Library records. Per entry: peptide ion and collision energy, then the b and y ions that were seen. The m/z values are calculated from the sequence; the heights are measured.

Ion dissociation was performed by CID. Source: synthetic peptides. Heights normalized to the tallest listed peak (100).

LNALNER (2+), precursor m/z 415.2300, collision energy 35
175.1190	21	y(1)
228.1343	46	b(2)
266.1479	1	y(4)++
299.1714	25	b(3)
301.6665	5	y(5)++
304.1616	8	y(2)
358.6879	10	y(6)++
418.2045	1	y(3)
526.2984	3	b(5)
531.2885	37	y(4)
602.3256	100	y(5)
655.3409	7	b(6)
716.3686	26	y(6)

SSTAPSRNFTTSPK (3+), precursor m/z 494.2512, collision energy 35
147.1128	1	y(1)
166.1024	1	y(3)++
175.0713	5	b(2)
244.1656	1	y(2)
267.1501	1	y(5)++
276.1190	1	b(3)
331.1976	1	y(3)
340.6843	1	y(6)++
344.1747	1	b(7)++
347.1561	5	b(4)
401.1961	2	b(8)++
432.2453	2	y(4)
444.2089	1	b(5)
474.7303	3	b(9)++
475.7563	3	y(8)++
519.2723	1	y(9)++
525.2542	1	b(10)++
531.2409	1	b(6)
533.2930	3	y(5)
567.7988	100	y(10)++
575.7780	1	b(11)++
603.3173	16	y(11)++
619.2940	1	b(12)++
653.8411	92	y(12)++
667.8204	1	b(13)++
680.3614	1	y(6)
687.3420	1	b(7)
697.3572	4	y(13)++
794.4043	1	y(7)
801.3849	1	b(8)
948.4534	1	b(9)
950.5054	1	y(8)
1134.5902	1	y(10)

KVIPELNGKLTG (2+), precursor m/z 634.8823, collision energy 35
228.1707	3	b(2)
290.1711	1	y(3)
295.1689	1	y(6)++
341.2547	35	b(3)
351.7109	1	y(7)++
416.2322	1	y(8)++
418.2660	2	y(4)
426.2529	1	b(8)++
438.3075	1	b(4)
464.7585	6	y(9)++
475.2875	6	y(5)
490.3004	3	b(9)++
521.3006	9	y(10)++
546.8424	25	b(10)++
567.3501	5	b(5)
570.8348	1	y(11)++
589.3304	6	y(6)
597.3663	25	b(11)++
680.4341	6	b(6)
702.4145	4	y(7)
794.4771	3	b(7)
831.4570	2	y(8)
851.4985	2	b(8)
928.5098	100	y(9)
979.5935	13	b(9)
1041.5939	15	y(10)
1092.6776	2	b(10)
1140.6624	7	y(11)

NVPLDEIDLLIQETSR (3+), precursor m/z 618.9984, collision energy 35
175.1190	1	y(1)
214.1186	8	b(2)
262.1510	7	y(2)
310.6536	2	y(5)++
311.1714	1	b(3)
363.1987	6	y(3)
367.1956	5	y(6)++
423.7376	2	y(7)++
424.2554	2	b(4)
480.2797	1	y(8)++
492.2412	9	y(4)
539.2824	4	b(5)
594.3351	6	y(10)++
668.3250	2	b(6)
716.3699	3	y(12)++
733.3839	14	y(6)
772.9119	1	y(13)++
781.4091	4	b(7)
821.4384	100	y(14)++
846.4680	3	y(7)
870.9725	2	y(15)++
896.4360	3	b(8)
959.5520	1	y(8)
1009.5201	8	b(9)
1074.5790	1	y(9)
1122.6041	8	b(10)
1235.6882	2	b(11)
1492.7893	1	b(13)

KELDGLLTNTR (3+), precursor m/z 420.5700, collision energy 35
175.1190	1	y(1)
186.1181	1	b(3)++
195.6084	1	y(3)++
246.1323	24	y(4)++
258.1448	3	b(2)
272.1423	1	b(5)++
276.1666	8	y(2)
302.6743	44	y(5)++
328.6843	8	b(6)++
359.2163	2	y(6)++
371.2289	20	b(3)
385.2263	100	b(7)++
387.7271	1	y(7)++
390.2096	26	y(3)
435.7502	34	b(8)++
445.2405	1	y(8)++
486.2558	3	b(4)
491.2572	88	y(4)
543.2773	12	b(5)
543.2955	12	b(10)++
566.3038	4	y(10)++
604.3413	20	y(5)
656.3614	65	b(6)
769.4454	12	b(7)
870.4931	1	b(8)

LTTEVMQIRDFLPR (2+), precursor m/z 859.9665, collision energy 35
272.1717	6	y(2)
316.1867	1	b(3)
385.2558	3	y(3)
445.2293	1	b(4)
522.8011	2	y(8)++
532.3242	85	y(4)
536.7946	1	b(9)++
544.2977	3	b(5)
588.3214	2	y(9)++
594.3081	1	b(10)++
637.8555	26	y(10)++
647.3511	10	y(5)
675.3382	1	b(6)
702.3768	3	y(11)++
724.3843	1	b(12)++
752.9007	4	y(12)++
803.3968	7	b(7)
803.4245	7	y(13)++
803.4523	7	y(6)
916.4808	3	b(8)
916.5363	3	y(7)
1044.5948	2	y(8)
1072.5819	7	b(9)
1175.6354	1	y(9)
1187.6089	100	b(10)
1274.7037	1	y(10)
1334.6772	5	b(11)
1403.7463	1	y(11)
1447.7614	20	b(12)
1504.7941	1	y(12)
1544.8141	3	b(13)
1605.8418	1	y(13)

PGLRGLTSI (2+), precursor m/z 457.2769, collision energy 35
132.1019	6	y(1)
155.0815	4	b(2)
219.1339	51	y(2)
241.1477	1	b(5)++
268.1656	2	b(3)
297.6897	12	b(6)++
320.1816	12	y(3)
348.2136	35	b(7)++
380.2398	4	y(7)++
391.7296	100	b(8)++
408.7505	3	y(8)++
424.2667	14	b(4)
433.2657	1	y(4)
481.2881	2	b(5)
490.2871	2	y(5)
594.3722	57	b(6)
646.3882	8	y(6)
695.4199	28	b(7)
759.4723	10	y(7)
782.4519	44	b(8)
816.4938	20	y(8)

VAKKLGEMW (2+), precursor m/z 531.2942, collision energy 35
171.1128	2	b(2)
205.0972	21	y(1)
214.1550	1	b(4)++
299.2078	2	b(3)
336.1376	3	y(2)
382.1940	1	y(6)++
427.3027	2	b(4)
429.2493	10	b(8)++
446.2415	22	y(7)++
465.1802	5	y(3)
481.7600	15	y(8)++
522.2017	100	y(4)
540.3868	1	b(5)
597.4083	3	b(6)
635.2858	2	y(5)
726.4509	4	b(7)
763.3807	5	y(6)
857.4913	21	b(8)
891.4757	8	y(7)
962.5128	1	y(8)

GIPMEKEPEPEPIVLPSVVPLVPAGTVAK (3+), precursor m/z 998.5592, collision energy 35
393.1967	1	b(7)++
399.2061	1	b(4)
418.2660	1	y(4)
428.2686	1	y(9)++
476.7949	2	y(10)++
506.2444	1	b(9)++
528.2487	2	b(5)
546.3246	1	y(6)
575.8633	1	y(12)++
619.2921	1	b(11)++
619.3793	1	y(13)++
643.3774	11	y(7)
656.3436	2	b(6)
667.8185	16	b(12)++
667.9058	16	y(14)++
724.3605	10	b(13)++
724.4478	10	y(15)++
742.4457	4	y(8)
773.8947	15	b(14)++
773.9820	15	y(16)++
785.3862	6	b(7)
830.4368	41	b(15)++
830.5240	41	y(17)++
855.5298	2	y(9)
878.9631	8	b(16)++
879.0504	8	y(18)++
882.4390	2	b(8)
922.4791	5	b(17)++
943.5717	1	y(19)++
952.5826	100	y(10)
972.0134	18	b(18)++
1011.4816	4	b(9)
1021.5475	27	b(19)++
1051.6510	36	y(11)
1056.6194	1	y(21)++
1105.1458	5	y(22)++
1108.5343	1	b(10)
1150.7194	5	y(12)
1169.6670	2	y(23)++
1176.1501	7	b(22)++
1224.6765	1	b(23)++
1233.7145	1	y(24)++
1237.5769	10	b(11)
1237.7515	10	y(13)
1260.1951	2	b(24)++
1298.2358	1	y(25)++
1334.6296	78	b(12)
1334.8042	78	y(14)
1339.2297	1	b(26)++
1412.2825	1	y(27)++
1424.2825	1	b(28)++
1447.7137	11	b(13)
1447.8883	11	y(15)
1546.7821	7	b(14)
1546.9567	7	y(16)
1659.8662	15	b(15)
1660.0408	15	y(17)
1757.0935	1	y(18)
1886.1361	1	y(19)
1943.0194	1	b(18)

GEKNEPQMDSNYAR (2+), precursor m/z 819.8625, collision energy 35
246.1561	1	y(2)
315.1663	3	b(3)
392.1852	1	b(7)++
409.2194	2	y(3)
429.2092	4	b(4)
515.2189	4	b(9)++
523.2623	7	y(4)
541.2402	8	y(9)++
558.2518	19	b(5)
605.7615	1	y(10)++
610.2944	27	y(5)
615.7564	1	b(11)++
655.3046	4	b(6)
662.7830	1	y(11)++
697.2881	1	b(12)++
725.3213	12	y(6)
726.8304	30	y(12)++
783.3632	6	b(7)
791.3517	4	y(13)++
856.3618	6	y(7)
914.4036	3	b(8)
984.4203	3	y(8)
1029.4305	17	b(9)
1081.4731	100	y(9)
1116.4626	1	b(10)
1210.5157	15	y(10)
1230.5055	2	b(11)
1324.5586	18	y(11)
1393.5688	1	b(12)
1452.6536	1	y(12)
1464.6060	2	b(13)